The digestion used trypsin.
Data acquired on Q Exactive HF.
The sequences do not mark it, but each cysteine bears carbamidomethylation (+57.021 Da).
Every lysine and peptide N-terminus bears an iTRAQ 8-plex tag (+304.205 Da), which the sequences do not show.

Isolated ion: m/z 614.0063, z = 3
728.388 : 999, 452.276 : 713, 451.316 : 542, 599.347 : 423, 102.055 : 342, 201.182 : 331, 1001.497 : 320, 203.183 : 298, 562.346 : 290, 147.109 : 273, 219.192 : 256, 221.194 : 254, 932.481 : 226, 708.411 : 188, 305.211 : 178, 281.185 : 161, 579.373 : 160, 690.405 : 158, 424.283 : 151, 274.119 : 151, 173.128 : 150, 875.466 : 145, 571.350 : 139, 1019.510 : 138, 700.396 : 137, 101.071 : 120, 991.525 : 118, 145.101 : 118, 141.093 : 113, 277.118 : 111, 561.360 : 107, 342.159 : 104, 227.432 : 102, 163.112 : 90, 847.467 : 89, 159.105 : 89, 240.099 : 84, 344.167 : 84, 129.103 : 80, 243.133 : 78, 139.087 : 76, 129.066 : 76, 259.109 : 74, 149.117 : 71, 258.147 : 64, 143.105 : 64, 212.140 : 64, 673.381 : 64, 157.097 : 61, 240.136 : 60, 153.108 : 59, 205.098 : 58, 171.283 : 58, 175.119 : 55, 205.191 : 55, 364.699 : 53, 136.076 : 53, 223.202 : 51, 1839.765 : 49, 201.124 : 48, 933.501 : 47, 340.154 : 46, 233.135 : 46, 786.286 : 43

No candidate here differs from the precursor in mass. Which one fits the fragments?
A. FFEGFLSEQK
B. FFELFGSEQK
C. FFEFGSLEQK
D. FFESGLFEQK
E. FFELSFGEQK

FFEFGSLEQK, listed as C.

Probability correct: 0.99
Explained peaks: 451.316 -> y1 | 579.373 -> y2 | 708.411 -> y3 | 452.276 -> b1 | 599.347 -> b2 | 728.388 -> b3 | 875.466 -> b4 | 932.481 -> b5 | 1019.510 -> b6 | 561.360 -> y2-H2O | 562.346 -> y2-NH3 | 690.405 -> y3-H2O | 1001.497 -> b6-H2O | 424.283 -> a1 | 571.350 -> a2 | 700.396 -> a3 | 173.128 -> int. SL-CO | 201.124 -> int. SL | 205.098 -> int. FG | 243.133 -> int. LE | 277.118 -> int. FE | 101.071 -> Q immonium | 102.055 -> E immonium | 305.211 -> whole tag